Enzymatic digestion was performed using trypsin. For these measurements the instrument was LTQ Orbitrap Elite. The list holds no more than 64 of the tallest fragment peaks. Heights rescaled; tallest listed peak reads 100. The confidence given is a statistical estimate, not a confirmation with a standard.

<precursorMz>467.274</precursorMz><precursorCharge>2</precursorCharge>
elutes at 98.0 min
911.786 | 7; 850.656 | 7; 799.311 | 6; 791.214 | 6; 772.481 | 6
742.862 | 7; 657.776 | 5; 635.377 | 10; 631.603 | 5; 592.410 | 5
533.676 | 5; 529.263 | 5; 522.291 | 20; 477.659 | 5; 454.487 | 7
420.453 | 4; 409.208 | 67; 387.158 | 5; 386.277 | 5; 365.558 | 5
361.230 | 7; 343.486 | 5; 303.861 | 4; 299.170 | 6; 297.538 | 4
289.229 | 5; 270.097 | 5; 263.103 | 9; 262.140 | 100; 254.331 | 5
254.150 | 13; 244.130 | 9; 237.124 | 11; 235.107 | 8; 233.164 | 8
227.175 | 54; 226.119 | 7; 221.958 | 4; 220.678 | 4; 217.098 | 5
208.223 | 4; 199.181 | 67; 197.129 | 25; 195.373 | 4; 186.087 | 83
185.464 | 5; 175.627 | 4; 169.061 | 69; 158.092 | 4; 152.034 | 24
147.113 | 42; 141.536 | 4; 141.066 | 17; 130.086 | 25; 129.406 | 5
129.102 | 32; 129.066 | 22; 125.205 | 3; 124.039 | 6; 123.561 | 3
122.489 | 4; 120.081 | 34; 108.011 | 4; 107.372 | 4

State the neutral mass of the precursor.
932.533 Da = 2 × (m/z − 1.00728).

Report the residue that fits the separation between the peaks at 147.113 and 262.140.
The peaks are 115.027 apart, matching aspartate (D) with residue mass 115.027.

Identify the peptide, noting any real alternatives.
GQILIFDK, 98%

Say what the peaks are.
147.11 -> y1+, 262.14 -> y2+, 409.21 -> y3+, 522.29 -> y4+, 635.38 -> y5+, 186.09 -> b2+, 299.17 -> b3+, 129.10 -> y1-H2O+, 130.09 -> y1-NH3+, 244.13 -> y2-H2O+, 169.06 -> b2-NH3+, 158.09 -> a2+, 199.18 -> int. IL-CO, 227.18 -> int. IL, 235.11 -> int. FD-CO, 263.10 -> int. FD, 120.08 -> imm. F

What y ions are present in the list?
y1, y2, y3, y4 and y5.

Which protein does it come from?
Putative C1q domain containing protein MgC1q5 (MgC1q5, F0V442), residues 75 to 82; it is shared, with other genes numbering 2.

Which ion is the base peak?
The peak at m/z 262.140 is y2+: the last 2 residues (DK), charge 1+.

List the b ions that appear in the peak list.
b2 and b3.